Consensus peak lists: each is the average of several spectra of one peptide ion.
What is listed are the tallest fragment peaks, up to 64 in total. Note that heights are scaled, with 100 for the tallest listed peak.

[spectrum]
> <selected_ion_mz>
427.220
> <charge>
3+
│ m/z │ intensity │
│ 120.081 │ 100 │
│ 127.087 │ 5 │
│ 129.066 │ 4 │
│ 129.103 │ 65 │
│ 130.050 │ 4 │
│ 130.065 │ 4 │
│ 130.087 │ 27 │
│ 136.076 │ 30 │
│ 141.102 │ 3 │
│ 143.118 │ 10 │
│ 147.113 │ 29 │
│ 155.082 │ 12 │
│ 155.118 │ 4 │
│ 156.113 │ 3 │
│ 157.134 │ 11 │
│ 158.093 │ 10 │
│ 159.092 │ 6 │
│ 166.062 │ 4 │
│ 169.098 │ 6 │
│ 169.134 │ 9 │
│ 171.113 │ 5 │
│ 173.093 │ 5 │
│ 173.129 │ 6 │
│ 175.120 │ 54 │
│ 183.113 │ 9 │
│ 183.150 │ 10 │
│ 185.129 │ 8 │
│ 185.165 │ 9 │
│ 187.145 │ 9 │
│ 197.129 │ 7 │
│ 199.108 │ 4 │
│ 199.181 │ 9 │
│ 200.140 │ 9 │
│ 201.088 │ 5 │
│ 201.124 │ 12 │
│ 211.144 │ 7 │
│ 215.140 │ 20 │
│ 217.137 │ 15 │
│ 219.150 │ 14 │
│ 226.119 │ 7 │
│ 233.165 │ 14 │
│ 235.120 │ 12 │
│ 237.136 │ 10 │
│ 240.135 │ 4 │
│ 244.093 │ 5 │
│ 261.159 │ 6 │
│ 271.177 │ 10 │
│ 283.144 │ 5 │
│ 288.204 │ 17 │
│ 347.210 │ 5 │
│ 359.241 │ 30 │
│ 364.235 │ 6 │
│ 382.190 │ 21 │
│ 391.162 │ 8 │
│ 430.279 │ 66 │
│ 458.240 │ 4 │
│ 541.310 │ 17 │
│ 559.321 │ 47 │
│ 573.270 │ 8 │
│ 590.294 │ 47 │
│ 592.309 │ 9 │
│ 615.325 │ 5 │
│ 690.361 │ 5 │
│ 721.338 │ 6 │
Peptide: KAFQDMEAALR
Confidence: very strong, 99%
Modifications: none
Chemical formula: C55H90N16O17S
Matched intensity: 52%
Cleavages seen: 8 of 10
From protein: Chromosome partition protein MukB (mukB, P22523)
Annotated peaks: 120.081 (imm. F), 430.279 (y4), 175.120 (y1), 590.294 (b5), 559.321 (y5), 359.241 (y3), 541.310 (y5-H2O), 288.204 (y2), 157.134 (internal-AL-CO), 158.093 (y1-NH3), 271.177 (y2-NH3), 183.113 (b2-NH3), 200.140 (b2), 573.270 (b5-NH3), 391.162 (internal-FQD), 185.129 (internal-AL), 721.338 (b6), 201.088 (internal-EA), 690.361 (y6), 173.093 (internal-EA-CO), 347.210 (b3), 244.093 (internal-QD), 458.240 (b4-NH3)

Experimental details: organism=Escherichia coli. Fragment ions were generated by HCD.